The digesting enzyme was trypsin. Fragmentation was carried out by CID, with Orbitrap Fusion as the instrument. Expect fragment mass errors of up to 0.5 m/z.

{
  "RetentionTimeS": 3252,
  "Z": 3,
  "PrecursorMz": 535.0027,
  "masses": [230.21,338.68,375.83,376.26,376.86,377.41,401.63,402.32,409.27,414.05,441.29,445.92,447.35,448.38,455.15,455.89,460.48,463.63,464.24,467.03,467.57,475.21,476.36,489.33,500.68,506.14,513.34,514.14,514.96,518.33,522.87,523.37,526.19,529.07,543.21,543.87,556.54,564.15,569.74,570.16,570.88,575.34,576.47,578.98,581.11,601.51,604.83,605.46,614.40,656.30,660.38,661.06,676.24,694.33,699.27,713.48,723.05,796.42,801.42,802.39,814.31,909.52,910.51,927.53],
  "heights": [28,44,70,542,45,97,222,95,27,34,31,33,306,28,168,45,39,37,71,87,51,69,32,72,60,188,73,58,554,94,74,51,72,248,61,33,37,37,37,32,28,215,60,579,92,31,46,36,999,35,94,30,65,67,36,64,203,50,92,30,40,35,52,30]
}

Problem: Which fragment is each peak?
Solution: y1+ 376.26 | y2+ 447.35 | y3+ 518.33 | y4+ 575.34 | y7++ 445.92 | b5+ 713.48 | b7+ 927.53 | b7++ 464.24 | b8++ 514.96 | b10++ 578.98 | b11++ 614.40 | b6-H2O+ 796.42 | b7-H2O+ 909.52 | prec-H2O+++ 529.07 | y2+ 13C 448.38 | y4+ 13C 576.47

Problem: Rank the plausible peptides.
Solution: (tmt)-IIDAATLTGAAK(tmt) - 99%

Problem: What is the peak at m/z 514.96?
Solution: m/z 514.96 is identified as b8++, representing the first 8 residues (IIDAATLT), charge 2+.

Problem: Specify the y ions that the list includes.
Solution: y1, y2, y3, y4 and y7.

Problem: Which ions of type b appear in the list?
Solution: b5, b7, b8, b10 and b11.

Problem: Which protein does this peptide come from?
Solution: Peptidase B (pepB, P58473), residues 299 to 310.